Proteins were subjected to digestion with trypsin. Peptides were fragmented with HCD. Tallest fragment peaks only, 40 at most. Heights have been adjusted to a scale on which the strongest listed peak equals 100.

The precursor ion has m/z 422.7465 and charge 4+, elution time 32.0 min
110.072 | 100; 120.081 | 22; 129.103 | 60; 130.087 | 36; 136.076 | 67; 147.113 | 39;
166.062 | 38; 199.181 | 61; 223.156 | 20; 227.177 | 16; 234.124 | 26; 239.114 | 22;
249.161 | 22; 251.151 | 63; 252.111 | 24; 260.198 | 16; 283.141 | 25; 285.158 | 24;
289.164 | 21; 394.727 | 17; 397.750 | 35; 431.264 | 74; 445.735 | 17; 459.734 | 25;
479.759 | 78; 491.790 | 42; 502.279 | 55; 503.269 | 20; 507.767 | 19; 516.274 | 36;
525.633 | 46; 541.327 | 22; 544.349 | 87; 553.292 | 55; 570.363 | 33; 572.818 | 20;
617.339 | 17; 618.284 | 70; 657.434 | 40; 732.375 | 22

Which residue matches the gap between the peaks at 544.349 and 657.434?
Observed difference: 113.085. Matching residue: leucine or isoleucine (L/I). Residue mass: 113.084.

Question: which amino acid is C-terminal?
Lysine (K).

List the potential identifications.
#1 IHNKNVSTHLIGNIK (99%)

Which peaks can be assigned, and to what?
* 147.113 = y1
* 260.198 = y2
* 431.264 = y4
* 544.349 = y5
* 657.434 = y6
* 397.750 = y7 2+
* 491.790 = y9 2+
* 541.327 = y10 2+
* 525.633 = y14 3+
* 251.151 = b2
* 516.274 = b9 2+
* 572.818 = b10 2+
* 129.103 = y1-H2O
* 130.087 = y1-NH3
* 507.767 = b9-NH3 2+
* 223.156 = a2
* 199.181 = int(LI-CO)
* 227.177 = int(LI)
* 239.114 = int(TH)
* 252.111 = int(HN)
* 285.158 = int(IGN)
* 110.072 = imm. H

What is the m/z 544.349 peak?
At m/z 544.349: y5, corresponding to the last 5 residues (IGNIK), charge 1+.

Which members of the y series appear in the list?
y1, y2, y4, y5, y6, y7, y9, y10 and y14.